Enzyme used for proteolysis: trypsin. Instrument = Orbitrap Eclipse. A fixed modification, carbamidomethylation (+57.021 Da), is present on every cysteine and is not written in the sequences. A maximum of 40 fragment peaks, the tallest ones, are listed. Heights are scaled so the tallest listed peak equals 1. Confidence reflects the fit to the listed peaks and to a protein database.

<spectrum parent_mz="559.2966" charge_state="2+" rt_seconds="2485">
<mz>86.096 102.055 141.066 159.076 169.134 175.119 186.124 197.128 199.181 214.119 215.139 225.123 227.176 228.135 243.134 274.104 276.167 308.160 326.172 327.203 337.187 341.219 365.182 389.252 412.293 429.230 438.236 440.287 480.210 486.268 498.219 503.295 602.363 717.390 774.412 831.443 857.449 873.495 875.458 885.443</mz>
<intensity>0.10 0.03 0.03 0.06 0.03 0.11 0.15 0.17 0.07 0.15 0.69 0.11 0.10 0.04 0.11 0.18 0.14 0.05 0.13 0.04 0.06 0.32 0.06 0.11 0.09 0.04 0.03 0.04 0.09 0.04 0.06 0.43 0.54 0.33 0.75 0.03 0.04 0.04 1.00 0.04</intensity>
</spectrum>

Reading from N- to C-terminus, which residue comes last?
Arginine, symbol R.

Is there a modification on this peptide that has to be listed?
Negative.

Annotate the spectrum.
- y1 +R, 175.119
- y2 +T, 276.167
- y3 +L, 389.252
- y4 +N, 503.295
- y5 +V, 602.363
- y6 +D, 717.390
- y7 +G, 774.412
- y8 +T, 875.458
- y8 2+, 438.236
- b2 +EL, 243.134
- y4-NH3, 486.268
- y8-H2O, 857.449
- y8-H2O 2+, 429.230
- b2-H2O, 225.123
- b3-H2O, 326.172
- b5-H2O, 498.219
- a1, 102.055
- a2, 215.139
- internal TG-H2O, 141.066
- internal TG, 159.076
- internal VN-CO, 186.124
- internal VN, 214.119
- internal NL, 228.135
- internal TGD, 274.104
- internal VNL, 327.203
- L/I immonium, 86.096

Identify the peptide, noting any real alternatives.
ELTGDVNLTR, 0.99

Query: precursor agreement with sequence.
Against the calculated m/z of 559.2960, the error is +1.0 ppm.